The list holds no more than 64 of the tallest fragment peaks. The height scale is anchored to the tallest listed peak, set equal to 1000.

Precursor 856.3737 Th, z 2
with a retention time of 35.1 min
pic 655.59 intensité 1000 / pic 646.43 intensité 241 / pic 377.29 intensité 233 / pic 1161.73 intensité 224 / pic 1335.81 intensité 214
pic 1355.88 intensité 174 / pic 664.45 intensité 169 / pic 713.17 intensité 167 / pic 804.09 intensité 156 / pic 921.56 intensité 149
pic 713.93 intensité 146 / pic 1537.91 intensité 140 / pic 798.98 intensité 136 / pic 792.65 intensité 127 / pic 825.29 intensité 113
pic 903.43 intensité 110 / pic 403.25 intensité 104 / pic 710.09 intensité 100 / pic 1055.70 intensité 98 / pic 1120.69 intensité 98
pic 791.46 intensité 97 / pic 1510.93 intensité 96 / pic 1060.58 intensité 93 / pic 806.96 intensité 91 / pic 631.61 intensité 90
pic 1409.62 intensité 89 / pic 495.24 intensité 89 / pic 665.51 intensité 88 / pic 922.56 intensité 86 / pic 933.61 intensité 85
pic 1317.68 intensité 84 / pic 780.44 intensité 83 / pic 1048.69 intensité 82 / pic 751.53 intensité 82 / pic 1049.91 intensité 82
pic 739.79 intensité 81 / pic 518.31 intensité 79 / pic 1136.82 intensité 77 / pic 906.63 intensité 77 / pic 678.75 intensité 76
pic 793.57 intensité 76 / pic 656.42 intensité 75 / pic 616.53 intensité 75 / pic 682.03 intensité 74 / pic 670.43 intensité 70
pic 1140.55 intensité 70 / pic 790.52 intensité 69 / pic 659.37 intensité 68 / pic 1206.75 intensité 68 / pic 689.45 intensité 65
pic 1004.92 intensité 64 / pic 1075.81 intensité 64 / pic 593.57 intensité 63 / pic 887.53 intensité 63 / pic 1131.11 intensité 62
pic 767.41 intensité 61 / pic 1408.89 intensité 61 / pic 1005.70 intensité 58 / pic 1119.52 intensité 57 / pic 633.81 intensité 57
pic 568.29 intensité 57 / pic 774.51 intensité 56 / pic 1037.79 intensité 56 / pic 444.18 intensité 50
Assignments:
377.29 → y(3) +AMR
593.57 → y(5) +SE
664.45 → y(6) +A
921.56 → y(8) +EQ
655.59 → y(11)++ +MTR
713.17 → y(12)++ +D
403.25 → b(4)
791.46 → b(7) +MTR
1048.69 → b(9) +EQ
1119.52 → b(10) +A
1206.75 → b(11) +S
1335.81 → b(12) +E
1060.58 → y(9)-NH3
1161.73 → y(10)-NH3
804.09 → y(14)-H2O++
903.43 → b(8)-NH3
1317.68 → b(12)-H2O
646.43 → y(6)-H2O or y(11)-H2O++
665.51 → y(6) isotope
922.56 → y(8) isotope
Peptide: SAEDMTREQASEAMR
Conf.: 99%
Monoisotopic mass: 1710.7301 Da | Matched intensity: 49% | Cleavages seen: 7 of 14 | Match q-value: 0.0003 | Order not fixed by the main ion series: S1-E3, M5-R7, E8-Q9, A13-R15

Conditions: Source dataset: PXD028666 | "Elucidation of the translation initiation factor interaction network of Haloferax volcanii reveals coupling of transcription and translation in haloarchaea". The sample was taken from Haloferax volcanii. Nickel-chelating Sepharose affinity eluates dialyzed, trypsin digested, C18 desalted; nanoLC on 50 cm C18 column, Orbitrap Velos Pro, data-dependent CID or HCD MS/MS; Proteome Discoverer SEQUEST search. Recorded for this sample: material: cytoplasmic extract, nickel affinity eluate; extract: His6-tag co-affinity isolation, tryptic digest. Proteins were proteolysed with trypsin. Measured on LTQ Orbitrap Velos (CID). Fragment masses are of low resolution, good to about 0.5 m/z.